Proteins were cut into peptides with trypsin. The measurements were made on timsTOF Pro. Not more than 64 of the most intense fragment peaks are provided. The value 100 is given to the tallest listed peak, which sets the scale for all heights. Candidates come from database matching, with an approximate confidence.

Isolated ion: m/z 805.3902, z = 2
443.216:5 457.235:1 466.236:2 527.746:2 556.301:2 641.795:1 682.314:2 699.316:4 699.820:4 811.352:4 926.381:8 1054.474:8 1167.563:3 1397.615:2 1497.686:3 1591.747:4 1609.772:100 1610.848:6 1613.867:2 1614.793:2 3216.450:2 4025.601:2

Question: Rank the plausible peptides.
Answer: IVDDLKDESEQYR [high]

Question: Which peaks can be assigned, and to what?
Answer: 443.216 -> b4, 466.236 -> y3, 527.746 -> y8²⁺, 556.301 -> b5, 641.795 -> y10²⁺, 682.314 -> y5, 699.316 -> y11²⁺, 699.820 -> y11²⁺ iso1, 811.352 -> y6, 926.381 -> y7, 1054.474 -> y8, 1167.563 -> y9, 1397.615 -> y11, 1609.772 -> precursor

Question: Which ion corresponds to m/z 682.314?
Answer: The peak at m/z 682.314 is y5: the last 5 residues (SEQYR), charge 1+.